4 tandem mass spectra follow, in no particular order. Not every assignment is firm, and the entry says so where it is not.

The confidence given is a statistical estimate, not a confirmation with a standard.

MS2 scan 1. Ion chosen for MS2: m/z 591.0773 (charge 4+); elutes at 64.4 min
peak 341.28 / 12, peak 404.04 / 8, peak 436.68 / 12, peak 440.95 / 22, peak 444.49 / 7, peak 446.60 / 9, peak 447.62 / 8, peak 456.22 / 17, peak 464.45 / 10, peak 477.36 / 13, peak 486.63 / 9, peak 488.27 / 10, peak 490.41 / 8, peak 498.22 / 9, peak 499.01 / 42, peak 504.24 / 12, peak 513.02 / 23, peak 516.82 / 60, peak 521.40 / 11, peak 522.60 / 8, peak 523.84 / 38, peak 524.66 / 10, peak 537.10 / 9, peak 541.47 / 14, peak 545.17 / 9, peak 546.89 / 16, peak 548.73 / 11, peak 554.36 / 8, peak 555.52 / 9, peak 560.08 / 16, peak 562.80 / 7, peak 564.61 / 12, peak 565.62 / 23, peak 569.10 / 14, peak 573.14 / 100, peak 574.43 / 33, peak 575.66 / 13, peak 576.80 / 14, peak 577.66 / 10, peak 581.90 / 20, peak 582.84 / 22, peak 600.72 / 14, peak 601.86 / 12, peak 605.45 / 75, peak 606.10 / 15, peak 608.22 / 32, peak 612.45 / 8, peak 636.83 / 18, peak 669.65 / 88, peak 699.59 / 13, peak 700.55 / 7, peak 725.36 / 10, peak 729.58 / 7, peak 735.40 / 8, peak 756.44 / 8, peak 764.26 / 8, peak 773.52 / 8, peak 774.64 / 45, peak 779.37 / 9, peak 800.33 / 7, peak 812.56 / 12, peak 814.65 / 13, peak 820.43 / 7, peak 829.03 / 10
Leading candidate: VLQSLGSEPIQYAVPVVKYDR (fairly high, 90%)
Share of listed intensity explained: 33% | Precursor neutral mass: 2360.280 Da
Annotated peaks:
* 669.65 = y11++
* 605.45 = y10++
* 516.82 = y13+++
* 774.64 = y13++
* 523.84 = y9++
* 513.02 = b10++
* 576.80 = b11++
* 541.47 = b5
* 341.28 = b3
* 779.37 = y6

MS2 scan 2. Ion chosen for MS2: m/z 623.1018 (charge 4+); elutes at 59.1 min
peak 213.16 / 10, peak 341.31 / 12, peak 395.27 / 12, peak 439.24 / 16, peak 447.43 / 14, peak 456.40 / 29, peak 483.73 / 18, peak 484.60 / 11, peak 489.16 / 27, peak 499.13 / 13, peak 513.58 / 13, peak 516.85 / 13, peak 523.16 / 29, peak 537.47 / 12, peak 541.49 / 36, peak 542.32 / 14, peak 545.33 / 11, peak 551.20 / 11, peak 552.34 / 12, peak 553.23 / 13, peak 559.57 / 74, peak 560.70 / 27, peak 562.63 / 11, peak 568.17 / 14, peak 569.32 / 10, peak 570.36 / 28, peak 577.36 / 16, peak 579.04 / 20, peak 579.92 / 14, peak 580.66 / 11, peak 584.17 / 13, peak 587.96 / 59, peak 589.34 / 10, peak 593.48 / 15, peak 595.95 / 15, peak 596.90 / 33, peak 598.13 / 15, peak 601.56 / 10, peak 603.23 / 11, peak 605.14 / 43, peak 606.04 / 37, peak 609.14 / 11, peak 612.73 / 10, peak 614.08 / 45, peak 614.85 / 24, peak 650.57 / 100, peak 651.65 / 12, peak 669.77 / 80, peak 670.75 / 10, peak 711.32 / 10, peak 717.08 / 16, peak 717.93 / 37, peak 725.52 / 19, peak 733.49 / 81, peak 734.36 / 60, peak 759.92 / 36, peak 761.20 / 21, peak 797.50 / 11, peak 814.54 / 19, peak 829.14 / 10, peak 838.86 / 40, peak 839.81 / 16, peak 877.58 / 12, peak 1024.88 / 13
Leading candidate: VLQSLGSEPIQYAVPVVKYDRK (fairly high, 90%)
Share of listed intensity explained: 39% | Precursor neutral mass: 2488.378 Da
Annotated peaks:
* 650.57 = y17+++
* 733.49 = y12++
* 669.77 = y11++
* 559.57 = y14+++
* 587.96 = y10++
* 838.86 = y14++
* 541.49 = b5
* 759.92 = y20+++
* 814.54 = b8
* 542.32 = b5 13C
* 552.34 = y9++
* 341.31 = b3
* 797.50 = b8-NH3 or y21+++
* 213.16 = b2

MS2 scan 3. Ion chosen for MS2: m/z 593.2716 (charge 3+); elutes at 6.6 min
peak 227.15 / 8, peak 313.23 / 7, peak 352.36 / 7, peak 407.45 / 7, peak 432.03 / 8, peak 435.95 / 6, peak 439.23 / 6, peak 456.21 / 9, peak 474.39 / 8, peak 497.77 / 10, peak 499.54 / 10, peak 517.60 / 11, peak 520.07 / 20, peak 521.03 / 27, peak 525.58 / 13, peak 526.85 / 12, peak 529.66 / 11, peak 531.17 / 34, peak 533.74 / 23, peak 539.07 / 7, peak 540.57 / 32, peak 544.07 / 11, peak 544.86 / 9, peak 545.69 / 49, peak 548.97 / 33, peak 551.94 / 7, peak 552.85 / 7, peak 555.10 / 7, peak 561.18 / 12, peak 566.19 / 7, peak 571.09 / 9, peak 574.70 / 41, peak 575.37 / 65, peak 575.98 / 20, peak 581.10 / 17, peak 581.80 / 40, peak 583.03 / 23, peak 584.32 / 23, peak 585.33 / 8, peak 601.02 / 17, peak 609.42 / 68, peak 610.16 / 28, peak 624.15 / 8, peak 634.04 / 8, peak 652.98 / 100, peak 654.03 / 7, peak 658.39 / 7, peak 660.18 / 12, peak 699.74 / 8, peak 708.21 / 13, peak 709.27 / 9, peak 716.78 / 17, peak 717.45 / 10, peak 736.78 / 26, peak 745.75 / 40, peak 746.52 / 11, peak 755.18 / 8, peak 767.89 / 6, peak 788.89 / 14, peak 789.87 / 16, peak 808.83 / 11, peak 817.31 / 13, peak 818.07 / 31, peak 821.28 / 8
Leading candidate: GSGSGQSPSYGRHGSGSGR (high, 99%)
Share of listed intensity explained: 34% | Precursor neutral mass: 1776.793 Da
Annotated peaks:
* 652.98 = y13++
* 609.42 = y12++
* 545.69 = y17+++
* 574.70 = y18+++
* 745.75 = y15++
* 520.07 = y6
* 716.78 = y14++
* 788.89 = y16++
* 817.31 = y17++
* 561.18 = b7 or b12++
* 517.60 = y10++
* 456.21 = b6-H2O
* 407.45 = y8++

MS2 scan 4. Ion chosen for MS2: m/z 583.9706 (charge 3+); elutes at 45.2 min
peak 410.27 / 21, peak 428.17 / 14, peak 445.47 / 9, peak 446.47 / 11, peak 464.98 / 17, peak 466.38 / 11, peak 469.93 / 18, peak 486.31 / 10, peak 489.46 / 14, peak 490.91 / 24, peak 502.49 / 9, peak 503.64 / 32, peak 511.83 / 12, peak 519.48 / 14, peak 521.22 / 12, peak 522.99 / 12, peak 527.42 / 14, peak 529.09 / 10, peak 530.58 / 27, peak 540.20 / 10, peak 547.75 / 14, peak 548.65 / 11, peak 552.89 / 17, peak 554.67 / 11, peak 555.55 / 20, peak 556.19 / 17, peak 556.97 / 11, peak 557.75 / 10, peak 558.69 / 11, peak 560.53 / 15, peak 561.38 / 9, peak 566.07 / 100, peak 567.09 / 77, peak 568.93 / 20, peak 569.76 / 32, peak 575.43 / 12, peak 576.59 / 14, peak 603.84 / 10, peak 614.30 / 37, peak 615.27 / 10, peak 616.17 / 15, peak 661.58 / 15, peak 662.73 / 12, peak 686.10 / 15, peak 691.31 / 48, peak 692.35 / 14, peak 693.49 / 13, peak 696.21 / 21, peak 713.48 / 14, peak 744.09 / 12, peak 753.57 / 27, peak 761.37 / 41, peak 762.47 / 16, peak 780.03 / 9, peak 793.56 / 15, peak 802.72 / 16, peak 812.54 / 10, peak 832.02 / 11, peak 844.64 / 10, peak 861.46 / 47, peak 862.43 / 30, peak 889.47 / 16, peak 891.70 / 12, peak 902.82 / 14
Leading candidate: AGAEREFKGLGDC(+57.02)LVK (medium, 70%)
Precursor neutral mass: 1748.890 Da
Annotated peaks:
* 691.31 = y6
* 861.46 = y8
* 761.37 = b7
* 614.30 = b6
* 862.43 = y8 13C
* 568.93 = y10++
* 762.47 = b7 13C
* 889.47 = b8
* 692.35 = y6 13C
* 615.27 = b6 13C
* 445.47 = b8++

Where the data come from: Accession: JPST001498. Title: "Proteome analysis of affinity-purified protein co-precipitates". The sample analysed here came from Mus musculus. The study searched for the phosphatase that dephosphorylates PKA-phosphorylated JMJD1A during beige adipogenesis. FLAG-tagged human JMJD1A or an empty vector was expressed in 3T3-L1 pre-adipocytes, and JMJD1A complexes were tandem affinity purified and analysed by LC-MS/MS to identify interacting proteins. Digestion was done with trypsin. Spectra from LTQ Orbitrap Elite. Fragments were measured at unit resolution, so match them within 0.5 m/z.